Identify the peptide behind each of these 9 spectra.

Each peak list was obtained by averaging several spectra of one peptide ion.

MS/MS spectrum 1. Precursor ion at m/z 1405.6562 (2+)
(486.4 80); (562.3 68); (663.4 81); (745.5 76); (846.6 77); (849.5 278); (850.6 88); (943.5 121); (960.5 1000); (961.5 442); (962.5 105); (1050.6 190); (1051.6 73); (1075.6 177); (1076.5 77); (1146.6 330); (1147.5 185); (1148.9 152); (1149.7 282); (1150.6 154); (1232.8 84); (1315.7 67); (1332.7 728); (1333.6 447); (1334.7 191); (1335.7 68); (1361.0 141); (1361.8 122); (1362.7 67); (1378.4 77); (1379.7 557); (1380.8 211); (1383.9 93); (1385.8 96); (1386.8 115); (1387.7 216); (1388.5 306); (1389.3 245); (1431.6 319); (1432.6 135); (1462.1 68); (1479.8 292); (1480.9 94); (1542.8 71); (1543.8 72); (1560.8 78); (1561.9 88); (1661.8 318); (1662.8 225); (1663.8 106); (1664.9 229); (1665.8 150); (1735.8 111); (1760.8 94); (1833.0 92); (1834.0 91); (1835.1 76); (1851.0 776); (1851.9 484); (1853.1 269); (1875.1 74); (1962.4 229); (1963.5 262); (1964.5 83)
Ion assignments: 486.4 (y4) | 745.5 (y6) | 846.6 (y7) | 960.5 (y8) | 1075.6 (y9) | 1146.6 (y10) | 1332.7 (y12) | 1431.6 (y13) | 1560.8 (y14) | 1661.8 (y15) | 1760.8 (y16) | 1875.1 (y17) | 562.3 (b2) | 663.4 (b3) | 849.5 (b5) | 1050.6 (b7) | 1149.7 (b8) | 1379.7 (b10) | 1664.9 (b13) | 1735.8 (b14) | 1851.0 (b15) | 943.5 (y8-NH3) | 1315.7 (y12-NH3) | 1542.8 (y14-H2O) | 1232.8 (b9-H2O) | 1833.0 (b15-H2O) | 850.6 (b5 isotope) | 961.5 (y8 isotope) | 1051.6 (b7 isotope) | 1076.5 (y9 isotope) | 1147.5 (y10 isotope) | 1150.6 (b8 isotope) | 1333.6 (y12 isotope) | 1380.8 (b10 isotope) | 1432.6 (y13 isotope) | 1561.9 (y14 isotope) | 1662.8 (y15 isotope) | 1665.8 (b13 isotope) | 1834.0 (b15-H2O isotope) | 1851.9 (b15 isotope)
Plausible peptides:
1) [iTRAQ8plex]-EQTGESNVTEVGEADNTC[Carbamidomethyl]VVPDR: 99%
Taxon: Arabidopsis thaliana

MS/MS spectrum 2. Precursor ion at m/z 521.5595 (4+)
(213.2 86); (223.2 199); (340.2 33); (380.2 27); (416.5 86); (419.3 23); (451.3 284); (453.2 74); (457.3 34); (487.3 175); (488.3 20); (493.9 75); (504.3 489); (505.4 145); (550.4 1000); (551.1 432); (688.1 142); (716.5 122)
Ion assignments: 451.3 (y1) | 550.4 (y2) | 457.3 (y5++) | 416.5 (y8+++) | 688.1 (y9++) | 716.5 (y10++) | 419.3 (b5++) | 487.3 (b2-H2O) | 488.3 (b2-H2O isotope)
Plausible peptides:
1) [iTRAQ8plex]-SIFGQFGELLHVK[iTRAQ8plex]: 99%
Taxon: Arabidopsis thaliana

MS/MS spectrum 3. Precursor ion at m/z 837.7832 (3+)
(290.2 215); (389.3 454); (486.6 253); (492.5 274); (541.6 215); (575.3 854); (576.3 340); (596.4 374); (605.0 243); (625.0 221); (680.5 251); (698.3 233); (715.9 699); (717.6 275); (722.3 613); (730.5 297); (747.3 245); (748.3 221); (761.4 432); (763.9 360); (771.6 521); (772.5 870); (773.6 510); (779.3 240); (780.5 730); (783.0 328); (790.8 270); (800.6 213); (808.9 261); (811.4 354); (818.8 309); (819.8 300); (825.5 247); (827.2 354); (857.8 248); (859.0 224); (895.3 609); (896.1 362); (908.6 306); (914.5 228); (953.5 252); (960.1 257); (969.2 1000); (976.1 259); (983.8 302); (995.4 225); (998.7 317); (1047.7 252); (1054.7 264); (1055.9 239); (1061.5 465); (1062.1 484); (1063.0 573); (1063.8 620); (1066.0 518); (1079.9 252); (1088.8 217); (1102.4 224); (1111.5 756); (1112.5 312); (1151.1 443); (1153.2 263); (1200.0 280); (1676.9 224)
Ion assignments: 290.2 (y2) | 389.3 (y3) | 575.3 (y5) | 722.3 (y6) | 1047.7 (y19++) | 625.0 (b9++) | 1676.9 (b13) | 895.3 (b14++) | 969.2 (b15++) | 1062.1 (b17++) | 1111.5 (b18++) | 960.1 (b15-H2O++) | 717.6 (y13++ or b4) | 576.3 (y5 isotope)
Plausible peptides:
1) [iTRAQ8plex]-LADIM[Oxidation]TILGSIDIIM[Oxidation]GEVDR: 90%
Taxon: Arabidopsis thaliana

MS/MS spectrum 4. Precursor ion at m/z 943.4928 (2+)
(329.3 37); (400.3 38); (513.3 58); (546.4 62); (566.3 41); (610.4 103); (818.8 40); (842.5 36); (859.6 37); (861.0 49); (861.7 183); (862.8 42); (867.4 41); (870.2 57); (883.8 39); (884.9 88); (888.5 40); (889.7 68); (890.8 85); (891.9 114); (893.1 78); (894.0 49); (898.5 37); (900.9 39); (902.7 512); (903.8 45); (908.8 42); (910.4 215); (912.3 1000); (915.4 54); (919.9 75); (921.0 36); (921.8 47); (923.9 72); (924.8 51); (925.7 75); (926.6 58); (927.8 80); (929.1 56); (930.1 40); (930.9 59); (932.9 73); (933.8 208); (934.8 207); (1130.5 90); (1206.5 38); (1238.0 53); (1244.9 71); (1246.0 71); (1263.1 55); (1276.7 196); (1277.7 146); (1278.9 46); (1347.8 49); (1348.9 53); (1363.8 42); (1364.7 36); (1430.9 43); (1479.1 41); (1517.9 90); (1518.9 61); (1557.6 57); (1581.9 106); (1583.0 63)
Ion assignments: 329.3 (y3) | 400.3 (y4) | 513.3 (y5) | 888.5 (y8) | 1276.7 (y12) | 1347.8 (y13) | 610.4 (b3) | 1244.9 (b9) | 842.5 (a5) | 1277.7 (y12 isotope)
Plausible peptides:
1) [iTRAQ8plex]-SM[Oxidation]APYGAFVEIAPGR: 90%
Taxon: Arabidopsis thaliana

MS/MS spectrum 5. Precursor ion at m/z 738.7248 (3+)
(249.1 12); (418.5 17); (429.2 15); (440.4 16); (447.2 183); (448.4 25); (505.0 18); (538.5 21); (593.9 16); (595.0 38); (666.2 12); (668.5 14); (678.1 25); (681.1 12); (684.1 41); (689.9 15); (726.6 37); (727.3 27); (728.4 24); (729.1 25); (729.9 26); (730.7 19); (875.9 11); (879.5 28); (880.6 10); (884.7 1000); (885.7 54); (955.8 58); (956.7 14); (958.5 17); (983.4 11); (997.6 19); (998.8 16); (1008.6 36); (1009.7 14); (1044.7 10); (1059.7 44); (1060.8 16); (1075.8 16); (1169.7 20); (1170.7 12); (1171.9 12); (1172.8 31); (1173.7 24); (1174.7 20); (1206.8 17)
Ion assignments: 447.2 (y4) | 879.5 (y5) | 1008.6 (y6) | 884.7 (b10++) | 538.5 (b7-H2O++) | 595.0 (b8-H2O++) | 880.6 (y5 isotope) | 1009.7 (y6 isotope)
Plausible peptides:
1) [iTRAQ8plex]-LQDSEESIEK[iTRAQ8plex]PTTE: 90%

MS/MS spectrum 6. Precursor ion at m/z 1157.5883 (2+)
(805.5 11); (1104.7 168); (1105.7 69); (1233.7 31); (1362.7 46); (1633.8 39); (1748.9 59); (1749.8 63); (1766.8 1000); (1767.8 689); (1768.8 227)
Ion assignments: 805.5 (b5) | 1104.7 (b8) | 1233.7 (b9) | 1362.7 (b10) | 1766.8 (b14) | 1633.8 (b13-H2O) | 1748.9 (b14-H2O) | 1105.7 (b8 isotope) | 1767.8 (b14 isotope)
Plausible peptides:
1) [iTRAQ8plex]-DALNSAIDEEMSADPK[iTRAQ8plex]: 90%
Taxon: Arabidopsis thaliana

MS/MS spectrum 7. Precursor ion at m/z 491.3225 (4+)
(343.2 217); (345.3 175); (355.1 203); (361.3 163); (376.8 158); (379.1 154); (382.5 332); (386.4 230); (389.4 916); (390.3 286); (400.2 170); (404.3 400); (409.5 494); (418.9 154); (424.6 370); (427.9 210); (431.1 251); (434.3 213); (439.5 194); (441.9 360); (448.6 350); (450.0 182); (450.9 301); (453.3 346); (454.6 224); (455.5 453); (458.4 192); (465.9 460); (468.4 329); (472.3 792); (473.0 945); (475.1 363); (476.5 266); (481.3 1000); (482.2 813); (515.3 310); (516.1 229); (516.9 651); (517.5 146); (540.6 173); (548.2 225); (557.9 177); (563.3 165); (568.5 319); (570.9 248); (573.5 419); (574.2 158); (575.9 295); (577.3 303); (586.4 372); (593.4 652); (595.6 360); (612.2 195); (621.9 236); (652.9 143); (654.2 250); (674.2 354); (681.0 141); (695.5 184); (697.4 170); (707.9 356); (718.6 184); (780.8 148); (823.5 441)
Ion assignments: 481.3 (y6++) | 516.9 (y7++) | 573.5 (y8++) | 404.3 (b1) | 465.9 (b6++) | 557.9 (b8++) | 593.4 (b9++) | 621.9 (b10++)
Plausible peptides:
1) [iTRAQ8plex]-VQATLLALAGLK[iTRAQ8plex]R: 99%
Taxon: Arabidopsis thaliana

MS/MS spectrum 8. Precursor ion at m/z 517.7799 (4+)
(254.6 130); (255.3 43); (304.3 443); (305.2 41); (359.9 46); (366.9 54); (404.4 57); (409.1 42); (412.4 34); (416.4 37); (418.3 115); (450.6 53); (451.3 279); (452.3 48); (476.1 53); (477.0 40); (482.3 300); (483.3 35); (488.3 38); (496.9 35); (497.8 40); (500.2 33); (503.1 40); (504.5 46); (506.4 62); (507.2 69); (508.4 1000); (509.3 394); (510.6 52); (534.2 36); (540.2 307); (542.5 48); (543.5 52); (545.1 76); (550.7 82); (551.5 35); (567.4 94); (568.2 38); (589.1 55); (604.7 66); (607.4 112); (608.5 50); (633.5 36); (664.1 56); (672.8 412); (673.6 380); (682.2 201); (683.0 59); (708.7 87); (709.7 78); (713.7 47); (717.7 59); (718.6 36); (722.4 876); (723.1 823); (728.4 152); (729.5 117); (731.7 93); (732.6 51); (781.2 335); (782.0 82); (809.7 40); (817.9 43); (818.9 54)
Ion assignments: 508.4 (y4) | 254.6 (y4++) | 607.4 (y5) | 304.3 (y5++) | 731.7 (b12++) | 781.2 (b13++) | 722.4 (b12-H2O++) | 509.3 (y4 isotope) | 608.5 (y5 isotope)
Plausible peptides:
1) [iTRAQ8plex]-VVGQETSQAGSLVAFDR: 90%
Taxon: Arabidopsis thaliana

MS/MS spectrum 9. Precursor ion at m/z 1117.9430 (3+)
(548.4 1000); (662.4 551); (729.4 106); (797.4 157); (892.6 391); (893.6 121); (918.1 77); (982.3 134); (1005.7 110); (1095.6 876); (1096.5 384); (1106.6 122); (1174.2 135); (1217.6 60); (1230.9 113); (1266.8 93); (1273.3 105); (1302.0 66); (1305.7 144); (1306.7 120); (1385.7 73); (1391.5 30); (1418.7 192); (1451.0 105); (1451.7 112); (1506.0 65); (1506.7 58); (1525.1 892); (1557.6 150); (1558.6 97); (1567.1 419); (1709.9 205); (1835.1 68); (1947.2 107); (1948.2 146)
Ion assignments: 548.4 (y2) | 662.4 (y3) | 892.6 (y5) | 1005.7 (y6) | 1106.6 (y7) | 1095.6 (b7) | 1305.7 (b9) | 1418.7 (b10) | 1506.0 (b11) | 1947.2 (b16) | 1174.2 (b20++) | 1230.9 (b21++) | 1217.6 (y8-H2O) | 1451.0 (y25-H2O++ or b25++) | 893.6 (y5 isotope) | 1096.5 (b7 isotope) | 1306.7 (b9 isotope) | 1948.2 (b16 isotope)
Plausible peptides:
1) [iTRAQ8plex]-EFNGDDIPIISGSALLAVETLTENPK[iTRAQ8plex]: 90%
Taxon: Arabidopsis thaliana

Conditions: The sample material stems from Arabidopsis thaliana. The peptide ions were fragmented by CID. MS2 resolution: low (0.5 m/z tolerance).